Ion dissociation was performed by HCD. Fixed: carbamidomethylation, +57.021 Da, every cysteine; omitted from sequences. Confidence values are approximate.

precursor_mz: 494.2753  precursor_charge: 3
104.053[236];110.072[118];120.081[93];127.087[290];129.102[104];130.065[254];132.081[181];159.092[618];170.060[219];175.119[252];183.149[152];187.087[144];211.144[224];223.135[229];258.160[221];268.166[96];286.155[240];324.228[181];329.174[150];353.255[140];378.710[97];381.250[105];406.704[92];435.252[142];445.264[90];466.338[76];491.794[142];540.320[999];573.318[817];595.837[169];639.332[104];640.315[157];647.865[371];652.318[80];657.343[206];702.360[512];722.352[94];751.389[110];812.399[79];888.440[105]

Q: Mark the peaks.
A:
* 175.119 = y1+ +R
* 445.264 = y3+ +NR
* 223.135 = y3++
* 657.343 = y5+ +PD
* 329.174 = y5++
* 378.710 = y6++ +V
* 435.252 = y7++ +L
* 491.794 = y8++ +L
* 540.320 = y9++ +P
* 647.865 = y11++ +SQ
* 639.332 = y5-H2O+
* 640.315 = y5-NH3+
* 595.837 = y10-NH3++
* 183.149 = int. PL-CO
* 211.144 = int. PL
* 324.228 = int. PLL
* 159.092 = imm(W)

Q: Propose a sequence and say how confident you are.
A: WSQPLLVPDNRR (confidence 0.90)

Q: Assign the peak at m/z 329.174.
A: m/z 329.174 represents y5++, namely the last 5 residues (PDNRR), charge 2+.